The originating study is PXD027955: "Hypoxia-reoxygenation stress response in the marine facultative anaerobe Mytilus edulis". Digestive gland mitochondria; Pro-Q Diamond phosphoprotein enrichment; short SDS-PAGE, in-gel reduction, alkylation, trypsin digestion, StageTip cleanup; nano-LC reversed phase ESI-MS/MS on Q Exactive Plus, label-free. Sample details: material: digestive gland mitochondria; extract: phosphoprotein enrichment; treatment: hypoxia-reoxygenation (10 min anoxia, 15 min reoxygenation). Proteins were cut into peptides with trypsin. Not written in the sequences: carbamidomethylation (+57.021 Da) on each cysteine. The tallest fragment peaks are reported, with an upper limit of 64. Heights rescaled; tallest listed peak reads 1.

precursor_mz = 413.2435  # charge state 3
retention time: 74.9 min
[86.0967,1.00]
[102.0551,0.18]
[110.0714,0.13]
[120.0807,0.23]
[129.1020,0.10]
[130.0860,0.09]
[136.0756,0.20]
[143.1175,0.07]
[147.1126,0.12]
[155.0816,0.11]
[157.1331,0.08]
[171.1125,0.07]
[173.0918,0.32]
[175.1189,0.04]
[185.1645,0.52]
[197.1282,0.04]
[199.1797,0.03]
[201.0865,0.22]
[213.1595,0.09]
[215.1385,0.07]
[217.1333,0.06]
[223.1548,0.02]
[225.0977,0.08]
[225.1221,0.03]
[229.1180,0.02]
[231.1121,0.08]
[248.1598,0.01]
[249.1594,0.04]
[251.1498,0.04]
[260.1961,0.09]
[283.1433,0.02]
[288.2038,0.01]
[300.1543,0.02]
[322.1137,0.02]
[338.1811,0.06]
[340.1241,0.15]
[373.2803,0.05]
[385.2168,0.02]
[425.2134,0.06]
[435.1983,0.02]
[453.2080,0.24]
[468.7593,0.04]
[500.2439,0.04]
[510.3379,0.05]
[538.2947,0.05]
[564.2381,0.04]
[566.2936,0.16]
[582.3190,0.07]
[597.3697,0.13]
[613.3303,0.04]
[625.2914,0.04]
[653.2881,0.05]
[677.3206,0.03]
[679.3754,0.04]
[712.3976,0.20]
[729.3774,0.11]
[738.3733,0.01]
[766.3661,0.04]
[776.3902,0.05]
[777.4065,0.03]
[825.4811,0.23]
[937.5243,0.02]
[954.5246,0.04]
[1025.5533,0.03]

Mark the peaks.
147.1126 (y1) | 260.1961 (y2) | 373.2803 (y3) | 510.3379 (y4) | 597.3697 (y5) | 712.3976 (y6) | 825.4811 (y7) | 954.5246 (y8) | 1025.5533 (y9) | 213.1595 (b2) | 129.1020 (y1-H2O) | 130.0860 (y1-NH3) | 468.7593 (y8-H2O(2+)) | 185.1645 (a2) | 143.1175 (internal-VA-CO) | 171.1125 (internal-VA) | 173.0918 (internal-AE-CO) | 201.0865 (internal-AE) | 223.1548 (internal-HI-CO) | 225.0977 (internal-SH) | 229.1180 (internal-LD) | 251.1498 (internal-HI) | 300.1543 (internal-VAE) | 322.1137 (internal-DSH-H2O) | 338.1811 (internal-SHI) | 340.1241 (internal-DSH) | 453.2080 (internal-LDSH) | 86.0967 (imm L/I) | 102.0551 (imm E) | 110.0714 (imm H)

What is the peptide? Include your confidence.
LVAELDSHILK
Probability correct: 0.99

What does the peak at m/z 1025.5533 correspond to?
The ion y9 accounts for m/z 1025.5533: the last 9 residues (AELDSHILK), charge 1+.

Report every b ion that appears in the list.
b2.